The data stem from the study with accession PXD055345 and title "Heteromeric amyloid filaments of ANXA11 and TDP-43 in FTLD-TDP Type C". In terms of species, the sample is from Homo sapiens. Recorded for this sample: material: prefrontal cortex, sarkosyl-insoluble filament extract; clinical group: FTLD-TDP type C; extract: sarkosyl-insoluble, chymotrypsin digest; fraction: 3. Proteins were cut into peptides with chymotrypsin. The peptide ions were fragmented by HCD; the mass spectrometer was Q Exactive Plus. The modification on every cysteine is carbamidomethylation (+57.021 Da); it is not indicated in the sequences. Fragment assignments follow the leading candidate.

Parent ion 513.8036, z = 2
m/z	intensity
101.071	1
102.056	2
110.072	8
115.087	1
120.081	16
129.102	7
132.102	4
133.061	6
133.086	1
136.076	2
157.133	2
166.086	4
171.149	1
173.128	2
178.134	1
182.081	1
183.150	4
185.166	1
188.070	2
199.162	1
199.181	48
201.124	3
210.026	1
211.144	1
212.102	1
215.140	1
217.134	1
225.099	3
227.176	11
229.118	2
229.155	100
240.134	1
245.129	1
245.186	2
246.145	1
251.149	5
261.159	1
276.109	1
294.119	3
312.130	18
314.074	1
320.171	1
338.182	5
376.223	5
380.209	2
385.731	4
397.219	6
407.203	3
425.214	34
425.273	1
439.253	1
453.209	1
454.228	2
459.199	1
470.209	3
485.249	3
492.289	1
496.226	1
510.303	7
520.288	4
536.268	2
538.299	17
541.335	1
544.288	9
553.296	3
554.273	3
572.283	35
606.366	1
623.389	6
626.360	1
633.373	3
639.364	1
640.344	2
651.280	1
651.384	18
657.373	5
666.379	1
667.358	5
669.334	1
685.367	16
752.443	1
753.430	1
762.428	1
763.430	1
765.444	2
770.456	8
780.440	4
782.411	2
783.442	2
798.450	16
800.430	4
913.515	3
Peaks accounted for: 132.102 y(1), 229.155 y(2), 376.223 y(3), 626.360 y(5), 800.430 y(7), 913.515 y(8), 227.176 b(2), 538.299 b(5), 651.384 b(6), 798.450 b(7), 211.144 y(2)-H2O, 520.288 b(5)-H2O, 633.373 b(6)-H2O, 780.440 b(7)-H2O, 439.253 b(8)-H2O++, 199.181 a(2), 510.303 a(5), 623.389 a(6), 770.456 a(7), 173.128 int LS-CO, 201.124 int LS, 217.134 int FP-CO, 225.099 int SH, 245.129 int FP, 251.149 int HL, 261.159 int LF, 294.119 int SSH-H2O, 312.130 int SSH, 320.171 int SHL-H2O, 338.182 int SHL, 425.214 int LSSH, 485.249 int SHLF, 110.072 imm H, 120.081 imm F
Peptide: LLSSHLFPL (prob. 99%)
Modified residues: none
Formula: C50H79N11O12
Calculated mass: 1025.5910 Da
Precursor mass error: +1.6 ppm
Matched intensity: 68%
Backbone bonds with an ion: 7 of 8
Precursor neutral mass: 1025.593 Da